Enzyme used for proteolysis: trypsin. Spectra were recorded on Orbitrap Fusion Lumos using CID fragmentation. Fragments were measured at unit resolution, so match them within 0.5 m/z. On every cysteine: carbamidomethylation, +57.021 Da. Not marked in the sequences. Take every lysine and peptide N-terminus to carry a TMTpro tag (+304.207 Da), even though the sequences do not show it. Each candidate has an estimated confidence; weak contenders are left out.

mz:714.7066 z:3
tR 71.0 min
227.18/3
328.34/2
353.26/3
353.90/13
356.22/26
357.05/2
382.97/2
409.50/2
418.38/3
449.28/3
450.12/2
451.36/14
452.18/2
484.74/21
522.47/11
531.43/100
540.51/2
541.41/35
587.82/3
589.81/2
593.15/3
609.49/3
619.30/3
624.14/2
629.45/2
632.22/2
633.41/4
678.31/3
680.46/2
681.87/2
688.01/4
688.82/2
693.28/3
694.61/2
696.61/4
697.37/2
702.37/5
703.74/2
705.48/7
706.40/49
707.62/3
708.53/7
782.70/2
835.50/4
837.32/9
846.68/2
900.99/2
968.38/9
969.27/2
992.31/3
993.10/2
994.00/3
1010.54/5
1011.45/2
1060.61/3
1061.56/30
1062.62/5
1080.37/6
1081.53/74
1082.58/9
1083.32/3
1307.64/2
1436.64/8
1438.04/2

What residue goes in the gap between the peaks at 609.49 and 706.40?
Observed 96.91, residue mass 97.05, matched to proline (P).

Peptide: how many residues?
Number of residues: 15.

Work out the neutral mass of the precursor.
2141.098 Da = 3 × (m/z − 1.00728).

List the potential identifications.
1) MMGSADALPEEPSAK (confident, 99%)

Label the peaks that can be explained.
| m/z | ion |
|---|---|
| 353.90 | y4²⁺ |
| 356.22 | b4²⁺ |
| 418.38 | y5²⁺ |
| 451.36 | y1 |
| 452.18 | y1 M+1 |
| 484.74 | b7²⁺ |
| 522.47 | y2 or y7-H2O²⁺ |
| 531.43 | y7²⁺ |
| 541.41 | b8²⁺ |
| 587.82 | y8²⁺ |
| 589.81 | b9²⁺ |
| 609.49 | y3 |
| 693.28 | b4-H2O |
| 706.40 | y4 |
| 835.50 | y5 |
| 837.32 | b14-H2O²⁺ |
| 968.38 | b7 |
| 969.27 | b7 M+1 |
| 1061.56 | y7 |
| 1062.62 | y7 M+1 |
| 1081.53 | b8 |
| 1082.58 | b8 M+1 |
| 1307.64 | b10 |
| 1436.64 | b11 |

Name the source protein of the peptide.
Ubiquitin carboxyl-terminal hydrolase 14 (USP14, P54578), residues 71 to 85.

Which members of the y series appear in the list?
y1, y3, y4, y5, y7 and y8.

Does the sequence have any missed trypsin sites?
No missed cleavages.

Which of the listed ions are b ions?
b4, b7, b8, b9, b10 and b11.